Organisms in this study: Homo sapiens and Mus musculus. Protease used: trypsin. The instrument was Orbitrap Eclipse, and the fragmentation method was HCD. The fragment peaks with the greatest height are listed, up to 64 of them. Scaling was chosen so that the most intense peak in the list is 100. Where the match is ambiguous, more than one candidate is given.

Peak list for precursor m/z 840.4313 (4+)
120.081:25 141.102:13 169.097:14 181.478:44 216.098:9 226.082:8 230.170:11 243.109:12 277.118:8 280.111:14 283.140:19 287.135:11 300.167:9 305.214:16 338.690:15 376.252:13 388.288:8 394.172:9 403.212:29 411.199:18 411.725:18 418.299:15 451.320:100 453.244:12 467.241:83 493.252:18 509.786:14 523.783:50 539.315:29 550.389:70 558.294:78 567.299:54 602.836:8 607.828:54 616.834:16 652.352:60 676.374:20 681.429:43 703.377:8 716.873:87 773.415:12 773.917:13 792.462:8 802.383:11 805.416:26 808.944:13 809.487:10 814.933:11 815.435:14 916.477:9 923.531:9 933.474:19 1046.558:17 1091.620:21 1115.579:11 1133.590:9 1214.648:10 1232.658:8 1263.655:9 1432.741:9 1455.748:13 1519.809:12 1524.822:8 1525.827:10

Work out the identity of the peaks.
451.32 [y1 +K(tmtpro)] | 550.39 [y2 +V] | 681.43 [y3 +M] | 809.49 [y4 +Q] | 923.53 [y5 +N] | 1091.62 [y7 +PA] | 376.25 [b1 +(tmtpro)-A] | 539.32 [b2 +Y] | 676.37 [b3 +H] | 338.69 [b3^2] | 805.42 [b4 +E] | 403.21 [b4^2] | 933.47 [b5 +Q] | 467.24 [b5^2] | 1046.56 [b6 +L] | 523.78 [b6^2] | 1133.59 [b7 +S] | 567.30 [b7^2] | 1232.66 [b8 +V] | 616.83 [b8^2] | 652.35 [b9^2 +A] | 1432.74 [b10 +E] | 716.87 [b10^2] | 773.42 [b11^2 +I] | 916.48 [b14^2 +TNA] | 792.46 [y4-NH3] | 1115.58 [b7-H2O] | 558.29 [b7-H2O^2] | 1214.65 [b8-H2O] | 607.83 [b8-H2O^2] | 814.93 [b12-H2O^2] | 141.10 [int(PA-CO)] | 169.10 [int(PA)] | 216.10 [int(TN)] | 243.11 [int(NQ)] | 277.12 [int(FE)] | 283.14 [int(PAN)] | 287.14 [int(TNA)] | 411.20 [int(PANQ)] | 120.08 [imm(F)] | 305.21 [tag ion] | 773.92 [b11^2 iso1] | 815.44 [b12-H2O^2 iso1]

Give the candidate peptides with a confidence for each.
(tmtpro)-AYHEQLSVAEITNAC(cam)FEPANQMVK(tmtpro)
Confidence: 99%

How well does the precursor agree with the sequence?
m/z (calc) = 840.4318; error = -0.6 ppm.

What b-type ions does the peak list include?
b1, b2, b3, b4, b5, b6, b7, b8, b9, b10, b11 and b14.